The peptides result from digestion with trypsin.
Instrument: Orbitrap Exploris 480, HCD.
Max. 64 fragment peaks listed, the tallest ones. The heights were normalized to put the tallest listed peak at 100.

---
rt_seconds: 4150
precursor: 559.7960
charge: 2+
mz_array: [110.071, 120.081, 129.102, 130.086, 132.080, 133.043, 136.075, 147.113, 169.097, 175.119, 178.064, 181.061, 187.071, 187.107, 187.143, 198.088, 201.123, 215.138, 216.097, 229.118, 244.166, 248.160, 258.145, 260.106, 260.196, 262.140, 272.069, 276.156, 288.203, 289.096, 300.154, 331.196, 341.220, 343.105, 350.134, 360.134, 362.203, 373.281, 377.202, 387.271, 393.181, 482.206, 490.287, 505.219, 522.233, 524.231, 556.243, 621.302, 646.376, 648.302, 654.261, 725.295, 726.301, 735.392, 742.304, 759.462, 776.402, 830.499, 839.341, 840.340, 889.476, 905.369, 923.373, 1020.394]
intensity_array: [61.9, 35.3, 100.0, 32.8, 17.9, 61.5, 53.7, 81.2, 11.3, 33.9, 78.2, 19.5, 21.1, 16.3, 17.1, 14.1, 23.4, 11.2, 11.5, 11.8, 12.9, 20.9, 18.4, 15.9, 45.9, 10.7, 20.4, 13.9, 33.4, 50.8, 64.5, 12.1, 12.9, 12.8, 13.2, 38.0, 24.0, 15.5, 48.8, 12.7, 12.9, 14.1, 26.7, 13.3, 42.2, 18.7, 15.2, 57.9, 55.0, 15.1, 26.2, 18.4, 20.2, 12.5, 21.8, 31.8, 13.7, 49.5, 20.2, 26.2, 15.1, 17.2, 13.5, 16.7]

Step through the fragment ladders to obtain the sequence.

The uncharged mass of the precursor at m/z 559.7960 (2+) is 1117.577 Da.

Stepping through the y ions from the C-terminus, beginning from water plus a proton (19.018):
y1 147.113: +128.095 = K
y2 276.156: +129.043 = E
y3 377.202: +101.046 = T
y4 490.287: +113.085 = L/I
y ion 646.376: +156.089 = a gap that fits R, or G + V (order open)
y ion 759.462: +113.086 = L/I
y ion 830.499: +71.037 = A
MH+ - last y ion: 288.09 = a gap that fits C(+57.02) + Q (order open)

The b series goes from the N-terminus, and its starting value is a proton (1.007):
b2 289.096: +288.089 = a gap that fits C(+57.02) + Q (order open)
b3 360.134: +71.038 = A

Result: <288.089>AL<156.089>LTEK, incomplete where a mass is shown. Each L may be isoleucine.

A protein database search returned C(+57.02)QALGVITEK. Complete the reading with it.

- C(+57.02)Q: calculated 288.089, observed 288.089
- GV: calculated 156.090, observed 156.089
Its calculated mass is 1117.580 Da, and the precursor gives 1117.577.

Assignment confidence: firm
Labelled peaks:
mz,ion
147.11,y1
276.16,y2
377.20,y3
490.29,y4
646.38,y6
759.46,y7
830.50,y8
289.10,b2
360.13,b3
129.10,y1-H2O
130.09,y1-NH3
258.15,y2-H2O
272.07,b2-NH3
343.11,b3-NH3
133.04,a1
341.22,int ALGV
Probable co-eluting peptide: VDYGEYMDK/2 at m/z 560.24, with y2 262.14, y3 393.18, y4 556.24, y6 742.30, y7 905.37, y8 1020.39